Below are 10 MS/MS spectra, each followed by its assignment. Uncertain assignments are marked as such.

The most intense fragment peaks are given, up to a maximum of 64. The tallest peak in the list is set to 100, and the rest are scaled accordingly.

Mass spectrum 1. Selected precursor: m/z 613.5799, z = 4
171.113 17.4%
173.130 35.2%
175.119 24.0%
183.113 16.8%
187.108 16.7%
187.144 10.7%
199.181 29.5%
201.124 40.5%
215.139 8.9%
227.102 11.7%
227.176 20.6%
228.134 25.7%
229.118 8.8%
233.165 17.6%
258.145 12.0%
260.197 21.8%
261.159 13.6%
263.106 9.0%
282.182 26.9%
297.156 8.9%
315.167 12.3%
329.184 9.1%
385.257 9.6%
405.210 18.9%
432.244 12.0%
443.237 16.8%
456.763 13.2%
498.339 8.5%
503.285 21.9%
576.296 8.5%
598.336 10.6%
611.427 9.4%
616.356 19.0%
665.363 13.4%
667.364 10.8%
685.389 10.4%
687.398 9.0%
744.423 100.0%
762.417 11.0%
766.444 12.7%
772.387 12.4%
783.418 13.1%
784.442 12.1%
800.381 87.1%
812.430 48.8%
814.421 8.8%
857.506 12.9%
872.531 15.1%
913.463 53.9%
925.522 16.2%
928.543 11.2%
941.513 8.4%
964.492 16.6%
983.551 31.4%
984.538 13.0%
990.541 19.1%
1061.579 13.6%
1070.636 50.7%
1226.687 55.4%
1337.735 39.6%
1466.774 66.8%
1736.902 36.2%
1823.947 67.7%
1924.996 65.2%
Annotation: 173.130 [a2]; 183.113 [b2-H2O]; 201.124 [b2]; 228.134 [int VAG]; 258.145 [int SVA]; 282.182 [b3-H2O]; 315.167 [int SVAG]; 329.184 [int QVT]; 783.418 [y13²⁺]; 990.541 [y8]; 1061.579 [y9]; 1337.735 [y11]; 1466.774 [y12]; 1736.902 [y15]; 1823.947 [y16]; 1924.996 [y17]
ID: ISVAGVTSGNVEYLAHAIH(cam)QVTK (15%); ISVAGVTSGNVEYLAH(cam)AIHQVTK (10%); ISVAGVTSGNVEYLAHAIHQVTK(cam) (10%)

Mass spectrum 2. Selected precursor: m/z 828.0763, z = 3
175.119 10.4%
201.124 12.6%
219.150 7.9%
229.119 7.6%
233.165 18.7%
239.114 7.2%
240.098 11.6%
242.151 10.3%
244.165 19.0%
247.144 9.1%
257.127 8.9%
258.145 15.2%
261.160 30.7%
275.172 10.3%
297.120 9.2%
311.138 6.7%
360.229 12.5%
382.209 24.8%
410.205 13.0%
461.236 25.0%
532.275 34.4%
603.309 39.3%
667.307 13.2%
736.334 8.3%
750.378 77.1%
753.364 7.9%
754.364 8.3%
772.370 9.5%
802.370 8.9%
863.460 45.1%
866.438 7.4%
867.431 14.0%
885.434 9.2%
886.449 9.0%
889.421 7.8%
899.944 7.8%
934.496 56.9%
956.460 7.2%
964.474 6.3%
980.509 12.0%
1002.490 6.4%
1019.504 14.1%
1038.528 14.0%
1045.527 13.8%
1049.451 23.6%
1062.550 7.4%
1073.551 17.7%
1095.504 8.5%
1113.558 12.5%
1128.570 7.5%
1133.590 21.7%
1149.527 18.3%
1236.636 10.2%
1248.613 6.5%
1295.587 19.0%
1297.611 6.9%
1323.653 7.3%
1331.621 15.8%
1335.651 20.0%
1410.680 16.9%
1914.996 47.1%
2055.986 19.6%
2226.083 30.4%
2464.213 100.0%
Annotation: 201.124 [int SL]; 233.165 [int LF-CO]; 239.114 [b2-H2O]; 240.098 [b2-NH3]; 242.151 [int IQ]; 257.127 [b2]; 258.145 [y2-NH3]; 261.160 [int LF]; 275.172 [y2]; 297.120 [b3-NH3]; 410.205 [b4-NH3]; 461.236 [y4]; 532.275 [y5]; 603.309 [y6]; 750.378 [y7]; 863.460 [y8]; 934.496 [y9]; 964.474 [y18²⁺]; 1002.490 [b9-NH3]; 1019.504 [b9]; 1045.527 [y10-NH3]; 1062.550 [y10]; 1113.558 [y21²⁺]; 1133.590 [y11]; 1248.613 [y12]; 1331.621 [b12-H2O]; 1335.651 [y13]; 2055.986 [y19]; 2226.083 [y21]
ID: QQGIQESLIQSDAQALFAAGEQK with a sodium ion in place of a proton (+21.982 Da) (unlocalised) (90%)

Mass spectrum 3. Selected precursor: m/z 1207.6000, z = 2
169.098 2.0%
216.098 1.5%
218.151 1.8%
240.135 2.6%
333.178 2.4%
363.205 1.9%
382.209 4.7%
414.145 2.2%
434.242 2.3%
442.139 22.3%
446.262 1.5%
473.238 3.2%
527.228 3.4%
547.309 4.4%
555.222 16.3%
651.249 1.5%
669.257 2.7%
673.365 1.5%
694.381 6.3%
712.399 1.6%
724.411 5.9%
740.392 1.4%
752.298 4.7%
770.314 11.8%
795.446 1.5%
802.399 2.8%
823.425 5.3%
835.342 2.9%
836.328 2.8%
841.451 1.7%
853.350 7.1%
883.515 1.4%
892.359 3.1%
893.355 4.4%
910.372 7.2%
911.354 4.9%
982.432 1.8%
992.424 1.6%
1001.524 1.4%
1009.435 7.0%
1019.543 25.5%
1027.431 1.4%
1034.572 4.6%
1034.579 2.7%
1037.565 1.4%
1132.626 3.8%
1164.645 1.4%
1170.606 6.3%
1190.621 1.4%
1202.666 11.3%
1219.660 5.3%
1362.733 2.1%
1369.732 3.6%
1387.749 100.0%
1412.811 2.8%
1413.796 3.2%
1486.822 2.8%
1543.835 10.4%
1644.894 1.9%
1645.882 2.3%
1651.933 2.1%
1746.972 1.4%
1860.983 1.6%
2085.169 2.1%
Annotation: 169.098 [int PA]; 216.098 [int NT]; 218.151 [y2]; 333.178 [y3]; 382.209 [int PGLN]; 414.145 [a5]; 442.139 [b5]; 446.262 [y4]; 473.238 [int PVEF]; 527.228 [a6]; 547.309 [y5]; 555.222 [b6]; 651.249 [b7-H2O]; 694.381 [y6]; 752.298 [b8-H2O]; 770.314 [b8]; 823.425 [y7]; 853.350 [b9-H2O]; 910.372 [b10-H2O]; 911.354 [b10-NH3]; 1001.524 [y9-H2O]; 1009.435 [b11-H2O]; 1019.543 [y9]; 1132.626 [y10]; 1219.660 [y11]; 1369.732 [y13-H2O]; 1387.749 [y13]; 1486.822 [y14]; 1543.835 [y15]; 1644.894 [y16]
ID: C(pyrocam)SGPGLNTTGVPASLPVEFTIDAK (70%)

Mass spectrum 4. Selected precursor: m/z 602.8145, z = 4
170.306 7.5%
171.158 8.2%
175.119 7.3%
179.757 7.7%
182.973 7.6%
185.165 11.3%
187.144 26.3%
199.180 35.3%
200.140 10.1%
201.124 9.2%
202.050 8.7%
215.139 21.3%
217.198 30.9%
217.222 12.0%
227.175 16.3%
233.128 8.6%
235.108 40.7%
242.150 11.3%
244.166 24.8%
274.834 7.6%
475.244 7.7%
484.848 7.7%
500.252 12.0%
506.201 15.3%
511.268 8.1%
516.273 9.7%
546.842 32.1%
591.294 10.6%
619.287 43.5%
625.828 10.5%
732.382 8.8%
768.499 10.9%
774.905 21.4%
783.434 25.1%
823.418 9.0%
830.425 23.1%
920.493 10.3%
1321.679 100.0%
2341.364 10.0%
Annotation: 199.180 [int LI-CO]; 201.124 [int LS]; 227.175 [int LI]; 235.108 [a2]; 242.150 [int IQ]; 500.252 [y4]; 506.201 [b4]; 516.273 [y9-NH3²⁺]; 591.294 [a5]; 619.287 [b5]; 625.828 [y11²⁺]; 732.382 [b6]; 774.905 [y14²⁺]; 783.434 [y7]; 830.425 [y15-NH3²⁺]; 920.493 [y8]; 1321.679 [y12]
ID: N(deam)FWGLIQNLATTQHGLLSHEK (85%)

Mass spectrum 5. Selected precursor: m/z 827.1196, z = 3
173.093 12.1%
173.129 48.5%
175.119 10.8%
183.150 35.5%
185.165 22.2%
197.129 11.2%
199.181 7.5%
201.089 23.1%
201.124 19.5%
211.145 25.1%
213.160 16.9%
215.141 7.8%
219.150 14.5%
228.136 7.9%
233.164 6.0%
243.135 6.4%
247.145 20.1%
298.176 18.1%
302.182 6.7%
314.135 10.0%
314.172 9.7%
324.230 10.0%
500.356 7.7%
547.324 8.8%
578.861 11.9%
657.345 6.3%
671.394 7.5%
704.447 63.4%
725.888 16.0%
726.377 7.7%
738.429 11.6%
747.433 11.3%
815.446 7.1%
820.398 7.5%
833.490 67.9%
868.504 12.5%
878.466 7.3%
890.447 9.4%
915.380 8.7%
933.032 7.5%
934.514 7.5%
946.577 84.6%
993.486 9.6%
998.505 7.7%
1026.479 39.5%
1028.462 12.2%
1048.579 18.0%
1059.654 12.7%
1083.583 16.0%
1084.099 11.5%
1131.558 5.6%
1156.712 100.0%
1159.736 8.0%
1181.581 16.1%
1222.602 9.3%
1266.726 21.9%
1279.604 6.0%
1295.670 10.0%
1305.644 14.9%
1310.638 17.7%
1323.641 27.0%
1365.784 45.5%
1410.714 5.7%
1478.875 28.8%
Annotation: 173.093 [a2]; 173.129 [int VT-CO]; 175.119 [y1]; 183.150 [int IP-CO]; 185.165 [int VI-CO]; 197.129 [int PV]; 201.089 [b2]; 201.124 [int VT]; 211.145 [int IP]; 213.160 [int VI]; 215.141 [int EL-CO]; 219.150 [int FV-CO]; 243.135 [int EL]; 247.145 [int FV]; 298.176 [int PVT]; 314.172 [b3]; 324.230 [int PIL]; 500.356 [y4]; 578.861 [y10²⁺]; 704.447 [y6]; 833.490 [y7]; 933.032 [y16²⁺]; 946.577 [y8]; 1026.479 [b9]; 1059.654 [y9]; 1156.712 [y10]; 1222.602 [b11]; 1305.644 [b12-H2O]; 1323.641 [b12]
ID: AELATEEFIPVTPILEGFVILR with a sodium ion in place of a proton (+21.982 Da) (unlocalised) (90%)

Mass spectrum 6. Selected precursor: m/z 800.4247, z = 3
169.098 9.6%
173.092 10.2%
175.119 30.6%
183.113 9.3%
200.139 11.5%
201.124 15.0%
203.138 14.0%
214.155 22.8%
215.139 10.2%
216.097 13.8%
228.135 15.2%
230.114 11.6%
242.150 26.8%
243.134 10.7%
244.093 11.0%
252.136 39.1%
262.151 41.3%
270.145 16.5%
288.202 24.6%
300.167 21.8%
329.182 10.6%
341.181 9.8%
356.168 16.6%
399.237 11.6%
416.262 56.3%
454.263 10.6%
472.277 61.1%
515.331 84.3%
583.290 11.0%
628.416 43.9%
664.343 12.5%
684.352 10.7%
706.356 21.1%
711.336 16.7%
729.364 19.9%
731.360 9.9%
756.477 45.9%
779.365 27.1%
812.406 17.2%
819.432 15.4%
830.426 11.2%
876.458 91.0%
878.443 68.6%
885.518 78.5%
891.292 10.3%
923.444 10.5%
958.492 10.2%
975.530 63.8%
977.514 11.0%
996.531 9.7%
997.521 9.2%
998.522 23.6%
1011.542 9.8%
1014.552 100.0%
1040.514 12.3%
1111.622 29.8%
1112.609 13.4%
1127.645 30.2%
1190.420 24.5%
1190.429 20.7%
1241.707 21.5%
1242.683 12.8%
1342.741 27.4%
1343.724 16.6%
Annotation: 175.119 [y1]; 183.113 [int VT-H2O]; 200.139 [int QV-CO]; 201.124 [int VT]; 214.155 [a2]; 215.139 [int LE-CO]; 216.097 [int TN]; 228.135 [int QV]; 230.114 [int QT]; 242.150 [b2]; 243.134 [int LE]; 288.202 [y2]; 329.182 [int TQV]; 356.168 [b3-NH3]; 399.237 [y3-NH3]; 416.262 [y3]; 515.331 [y4]; 583.290 [b5-H2O]; 628.416 [y5]; 729.364 [b6]; 756.477 [y6]; 812.406 [b7-H2O]; 885.518 [y7]; 997.521 [y8-NH3]; 1014.552 [y8]; 1040.514 [b9-NH3]; 1127.645 [y9]; 1241.707 [y10]; 1342.741 [y11]
ID: QLMN(deam)LQTQVTNLEEQIVQLR (60%); Q(deam)LMNLQTQVTNLEEQIVQLR (15%); QLMNLQ(deam)TQVTNLEEQIVQLR (15%)

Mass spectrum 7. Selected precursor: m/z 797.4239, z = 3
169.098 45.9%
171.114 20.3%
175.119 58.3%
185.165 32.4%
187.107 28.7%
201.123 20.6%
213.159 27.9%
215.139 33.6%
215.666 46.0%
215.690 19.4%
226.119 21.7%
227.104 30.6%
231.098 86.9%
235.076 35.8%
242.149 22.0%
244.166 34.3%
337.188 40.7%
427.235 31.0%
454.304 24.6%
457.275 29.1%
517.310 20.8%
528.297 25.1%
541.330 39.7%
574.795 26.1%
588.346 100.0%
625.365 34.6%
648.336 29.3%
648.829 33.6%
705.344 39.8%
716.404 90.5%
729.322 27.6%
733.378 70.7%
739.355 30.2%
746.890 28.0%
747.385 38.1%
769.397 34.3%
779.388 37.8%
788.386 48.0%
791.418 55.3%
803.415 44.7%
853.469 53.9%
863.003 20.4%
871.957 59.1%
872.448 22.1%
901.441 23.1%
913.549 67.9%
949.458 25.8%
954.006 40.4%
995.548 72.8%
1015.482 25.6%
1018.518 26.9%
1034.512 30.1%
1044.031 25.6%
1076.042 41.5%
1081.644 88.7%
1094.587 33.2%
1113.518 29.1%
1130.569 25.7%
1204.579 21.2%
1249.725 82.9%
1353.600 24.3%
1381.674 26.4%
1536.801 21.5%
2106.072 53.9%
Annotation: 171.114 [b2]; 175.119 [y1]; 242.149 [int GIA]; 427.235 [y8²⁺]; 517.310 [y5]; 574.795 [b10²⁺]; 588.346 [y6]; 648.336 [b11²⁺]; 716.404 [y7]; 733.378 [b13²⁺]; 746.890 [y14²⁺]; 747.385 [y14²⁺ iso1]; 791.418 [precursor-NH3³⁺]; 853.469 [y8]; 871.957 [y16²⁺]; 995.548 [y10]; 1044.031 [b19²⁺]; 1094.587 [y11]; 1130.569 [b10-H2O]; 1536.801 [b14]; 2106.072 [y19]
ID: IGIAEYHLHNFVAAHQALTAGR selected as M+1 (99%)

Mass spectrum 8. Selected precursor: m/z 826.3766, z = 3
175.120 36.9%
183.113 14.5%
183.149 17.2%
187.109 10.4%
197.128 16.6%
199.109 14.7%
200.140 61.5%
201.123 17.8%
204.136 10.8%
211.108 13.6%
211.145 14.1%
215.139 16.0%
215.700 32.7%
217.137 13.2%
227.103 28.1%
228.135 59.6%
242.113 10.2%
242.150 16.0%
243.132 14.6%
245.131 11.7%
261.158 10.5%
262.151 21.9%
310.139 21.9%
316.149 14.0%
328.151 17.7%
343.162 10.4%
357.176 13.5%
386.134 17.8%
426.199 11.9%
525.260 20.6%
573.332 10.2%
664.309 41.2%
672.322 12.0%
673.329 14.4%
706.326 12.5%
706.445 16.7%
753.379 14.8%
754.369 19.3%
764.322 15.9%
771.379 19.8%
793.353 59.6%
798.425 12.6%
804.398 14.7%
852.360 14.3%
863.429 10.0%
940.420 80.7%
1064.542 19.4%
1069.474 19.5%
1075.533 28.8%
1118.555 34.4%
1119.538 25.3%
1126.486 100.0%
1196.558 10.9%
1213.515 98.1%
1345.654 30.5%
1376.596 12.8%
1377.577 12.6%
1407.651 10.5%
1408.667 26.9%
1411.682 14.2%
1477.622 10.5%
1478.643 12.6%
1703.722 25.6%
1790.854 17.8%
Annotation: 175.120 [y1]; 183.113 [int LS-H2O]; 187.109 [int SV]; 197.128 [int VP]; 199.109 [int PE-CO]; 200.140 [a2]; 201.123 [int LS]; 211.108 [b2-NH3]; 215.139 [int LE-CO]; 227.103 [int PE]; 228.135 [b2]; 243.132 [int LE]; 262.151 [y2]; 310.139 [int PET-H2O]; 316.149 [int ESV]; 328.151 [int PET]; 357.176 [b3]; 426.199 [b4-H2O]; 525.260 [b5-H2O]; 664.309 [y5]; 672.322 [b6]; 673.329 [b6 iso1]; 753.379 [b7-H2O]; 754.369 [b7-NH3]; 771.379 [b7]; 793.353 [y6]; 852.360 [y14²⁺]; 940.420 [y7]; 1069.474 [y8]; 1126.486 [y9]; 1213.515 [y10]; 1376.596 [y11]; 1477.622 [y12]; 1703.722 [y14]
ID: NLESVEVPETYSGEFEC(cam)ELSR selected as M+3 (99%)

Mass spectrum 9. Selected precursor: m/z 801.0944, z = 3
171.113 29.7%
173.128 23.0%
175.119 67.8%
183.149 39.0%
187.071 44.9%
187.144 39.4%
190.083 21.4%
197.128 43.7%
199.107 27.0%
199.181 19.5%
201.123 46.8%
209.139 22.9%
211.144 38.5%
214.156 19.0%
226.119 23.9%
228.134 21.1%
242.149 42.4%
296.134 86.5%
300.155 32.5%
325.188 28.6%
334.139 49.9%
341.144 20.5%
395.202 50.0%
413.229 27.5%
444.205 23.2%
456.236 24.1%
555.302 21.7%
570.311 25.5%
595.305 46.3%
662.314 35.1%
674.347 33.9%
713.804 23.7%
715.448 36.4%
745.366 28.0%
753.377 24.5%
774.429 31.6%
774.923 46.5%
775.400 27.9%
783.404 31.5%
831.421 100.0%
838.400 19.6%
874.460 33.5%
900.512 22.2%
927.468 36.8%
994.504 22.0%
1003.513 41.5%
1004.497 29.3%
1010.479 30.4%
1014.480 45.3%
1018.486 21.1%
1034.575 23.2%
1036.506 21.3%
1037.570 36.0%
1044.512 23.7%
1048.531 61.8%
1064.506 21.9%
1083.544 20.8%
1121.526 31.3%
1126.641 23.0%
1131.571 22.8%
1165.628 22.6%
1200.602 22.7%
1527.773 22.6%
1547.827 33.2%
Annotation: 175.119 [y1]; 296.134 [b3]; 395.202 [b4]; 674.347 [y5]; 774.429 [y13²⁺]; 900.512 [y7]; 1037.570 [y8]; 1165.628 [y9]
ID: SAHVLQTDPATLQHLIQELER selected as M+2 (80%); SAHVLQ(deam)TDPATLQHLIQELER selected as M+1 (5%)

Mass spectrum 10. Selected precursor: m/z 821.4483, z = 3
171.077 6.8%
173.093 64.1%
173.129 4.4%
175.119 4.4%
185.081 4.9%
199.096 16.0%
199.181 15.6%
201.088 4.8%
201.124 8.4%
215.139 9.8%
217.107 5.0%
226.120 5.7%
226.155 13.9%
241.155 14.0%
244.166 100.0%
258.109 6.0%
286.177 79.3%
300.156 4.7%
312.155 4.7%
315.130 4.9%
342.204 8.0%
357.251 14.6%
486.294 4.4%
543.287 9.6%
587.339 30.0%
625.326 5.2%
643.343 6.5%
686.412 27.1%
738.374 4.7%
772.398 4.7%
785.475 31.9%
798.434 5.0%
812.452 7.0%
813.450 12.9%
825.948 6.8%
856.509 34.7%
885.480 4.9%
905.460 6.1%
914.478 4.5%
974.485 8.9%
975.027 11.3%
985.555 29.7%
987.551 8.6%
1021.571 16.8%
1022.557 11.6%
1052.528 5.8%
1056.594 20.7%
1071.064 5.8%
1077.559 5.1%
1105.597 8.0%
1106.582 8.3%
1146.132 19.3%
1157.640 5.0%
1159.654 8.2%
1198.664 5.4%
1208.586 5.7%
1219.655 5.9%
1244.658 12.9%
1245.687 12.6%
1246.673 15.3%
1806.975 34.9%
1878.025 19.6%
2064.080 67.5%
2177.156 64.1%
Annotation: no assignments
ID: unknown

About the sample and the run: Species of origin: Danio rerio. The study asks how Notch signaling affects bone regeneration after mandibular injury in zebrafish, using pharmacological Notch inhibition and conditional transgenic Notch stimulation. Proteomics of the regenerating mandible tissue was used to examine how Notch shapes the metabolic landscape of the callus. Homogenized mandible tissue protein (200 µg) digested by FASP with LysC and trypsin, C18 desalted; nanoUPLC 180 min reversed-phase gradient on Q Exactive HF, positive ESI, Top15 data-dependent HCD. Digest: trypsin. Instrument of acquisition: Q Exactive HF. Charge deconvolution was applied to those fragments whose charge was readable.